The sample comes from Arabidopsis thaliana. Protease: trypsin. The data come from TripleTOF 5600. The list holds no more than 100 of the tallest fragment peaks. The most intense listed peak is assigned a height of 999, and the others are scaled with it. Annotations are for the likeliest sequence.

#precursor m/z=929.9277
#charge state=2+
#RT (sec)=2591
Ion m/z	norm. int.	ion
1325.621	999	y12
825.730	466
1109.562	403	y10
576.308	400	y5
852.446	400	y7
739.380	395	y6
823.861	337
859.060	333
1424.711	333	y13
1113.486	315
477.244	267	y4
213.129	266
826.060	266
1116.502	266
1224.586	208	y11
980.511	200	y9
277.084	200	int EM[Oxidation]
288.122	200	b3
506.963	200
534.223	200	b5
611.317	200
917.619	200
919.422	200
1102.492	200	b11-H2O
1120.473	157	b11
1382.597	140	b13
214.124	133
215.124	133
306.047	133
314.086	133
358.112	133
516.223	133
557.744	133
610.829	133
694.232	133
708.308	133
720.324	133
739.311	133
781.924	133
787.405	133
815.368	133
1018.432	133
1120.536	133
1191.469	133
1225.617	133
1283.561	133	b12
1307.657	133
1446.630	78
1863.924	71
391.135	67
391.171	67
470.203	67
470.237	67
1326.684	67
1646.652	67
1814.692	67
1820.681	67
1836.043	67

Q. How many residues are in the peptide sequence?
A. Residues: 17.

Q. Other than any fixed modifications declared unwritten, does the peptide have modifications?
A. Yes. To be listed: oxidation on M4.

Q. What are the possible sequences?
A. SAEM[Oxidation]VTDEGAIYVTSNR (0.99)

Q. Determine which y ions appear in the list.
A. y4, y5, y6, y7, y9, y10, y11, y12 and y13.

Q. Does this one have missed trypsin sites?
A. No missed sites.